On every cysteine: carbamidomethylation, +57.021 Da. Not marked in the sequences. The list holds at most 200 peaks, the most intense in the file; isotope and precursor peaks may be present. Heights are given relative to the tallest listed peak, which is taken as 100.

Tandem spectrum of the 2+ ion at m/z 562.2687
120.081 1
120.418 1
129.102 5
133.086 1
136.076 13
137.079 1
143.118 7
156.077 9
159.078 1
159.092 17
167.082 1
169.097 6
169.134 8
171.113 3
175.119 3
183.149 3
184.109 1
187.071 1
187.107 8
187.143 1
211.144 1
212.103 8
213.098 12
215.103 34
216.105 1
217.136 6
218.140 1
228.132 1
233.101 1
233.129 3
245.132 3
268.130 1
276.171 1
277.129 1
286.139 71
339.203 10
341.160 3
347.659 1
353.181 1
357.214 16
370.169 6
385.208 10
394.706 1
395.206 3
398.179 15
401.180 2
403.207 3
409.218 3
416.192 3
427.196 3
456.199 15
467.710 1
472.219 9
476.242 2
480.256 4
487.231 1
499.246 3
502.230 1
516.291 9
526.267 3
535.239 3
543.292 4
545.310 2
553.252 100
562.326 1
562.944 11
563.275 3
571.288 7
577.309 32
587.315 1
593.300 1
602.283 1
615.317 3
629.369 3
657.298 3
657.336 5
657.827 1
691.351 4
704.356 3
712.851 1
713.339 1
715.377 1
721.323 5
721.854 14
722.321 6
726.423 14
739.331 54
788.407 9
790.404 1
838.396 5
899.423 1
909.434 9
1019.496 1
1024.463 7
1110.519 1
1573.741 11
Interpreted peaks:
| m/z | ion |
|---|---|
| 156.077 | y1 |
| 213.098 | y2 |
| 456.199 | y4 |
| 553.252 | y5 |
| 277.129 | y5^2 |
| 739.331 | y6 |
| 370.169 | y6^2 |
| 838.396 | y7 |
| 909.434 | y8 |
| 1024.463 | y9 |
| 215.103 | b2 |
| 286.139 | b3 |
| 385.208 | b4 |
| 571.288 | b5 |
| 268.130 | b3-18 |
| 187.107 | a2 |
| 357.214 | a4 |
| 543.292 | a5 |
| 143.118 | int(AV-28) |
| 159.078 | int(DA-28) |
| 171.113 | int(AV) |
| 187.071 | int(DA) |
| 341.160 | int(WPG) |
| 472.219 | int(DAVW) |
| 159.092 | immonium W |
| 216.105 | b2 iso1 |
Top candidate: VDAVWPGWGH
Estimated confidence: almost certain, 99%
Other possibilities: none in contention
Modifications: none | Chemical formula: C54H70N14O13 | Calculated monoisotopic mass: 1122.5247 Da | Mass error: -1.6 ppm | Share of listed intensity explained: 59% | Cleavages seen: 8 of 9 | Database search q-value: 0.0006 | Peptide ends: one end was not made by the enzyme | Residues whose order the peaks leave open: G7-W8

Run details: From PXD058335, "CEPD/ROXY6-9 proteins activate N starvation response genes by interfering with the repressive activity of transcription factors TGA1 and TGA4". The sample derives from Arabidopsis thaliana. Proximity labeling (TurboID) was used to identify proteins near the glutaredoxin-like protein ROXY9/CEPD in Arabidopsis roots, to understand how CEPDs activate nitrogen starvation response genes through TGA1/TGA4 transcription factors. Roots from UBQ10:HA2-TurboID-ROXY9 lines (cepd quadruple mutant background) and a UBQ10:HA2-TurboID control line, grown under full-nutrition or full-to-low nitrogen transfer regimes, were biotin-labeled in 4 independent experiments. Sample details: strain: Col-0; material: root; treatment: biotin 150 µM, 1 h; extract: streptavidin pull-down of biotinylated proteins. Enzyme: trypsin. What were the spectra measured on? Q Exactive HF. Note that fragments of known charge are reported as if singly charged.